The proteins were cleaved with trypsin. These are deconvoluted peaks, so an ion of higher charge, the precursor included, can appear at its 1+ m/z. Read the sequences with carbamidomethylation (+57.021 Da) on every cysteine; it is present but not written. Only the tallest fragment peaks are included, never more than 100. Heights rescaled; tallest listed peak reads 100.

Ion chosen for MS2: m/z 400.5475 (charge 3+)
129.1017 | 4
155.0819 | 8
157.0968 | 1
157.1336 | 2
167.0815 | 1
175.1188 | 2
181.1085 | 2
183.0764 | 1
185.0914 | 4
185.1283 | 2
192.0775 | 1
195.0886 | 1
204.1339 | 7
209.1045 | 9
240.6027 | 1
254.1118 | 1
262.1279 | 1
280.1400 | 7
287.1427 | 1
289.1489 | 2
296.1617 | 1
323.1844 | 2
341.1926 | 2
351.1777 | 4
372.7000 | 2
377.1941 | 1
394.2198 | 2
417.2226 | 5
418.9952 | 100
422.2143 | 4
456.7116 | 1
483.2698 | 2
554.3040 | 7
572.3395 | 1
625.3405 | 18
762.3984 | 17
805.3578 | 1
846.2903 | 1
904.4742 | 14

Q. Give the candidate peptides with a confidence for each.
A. {"[-17.0265]-QALAAHAAAAHGK": "99%"}

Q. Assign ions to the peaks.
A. 204.1339 y2, 341.1926 y3, 483.2698 y5, 554.3040 y6, 625.3405 y7, 762.3984 y8, 417.2226 y9++, 904.4742 y10, 183.0764 b2, 296.1617 b3, 129.1017 y1-H2O, 323.1844 y3-H2O, 394.2198 y4-H2O, 155.0819 a2, 280.1400 internal AAH, 351.1777 internal AAHA

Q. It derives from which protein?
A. GDNF-inducible zinc finger protein 1-like (LOC113495557, A0A7E5VP96, Trichoplusia ni), residues 241 to 253.

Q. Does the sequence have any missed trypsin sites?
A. Zero missed sites.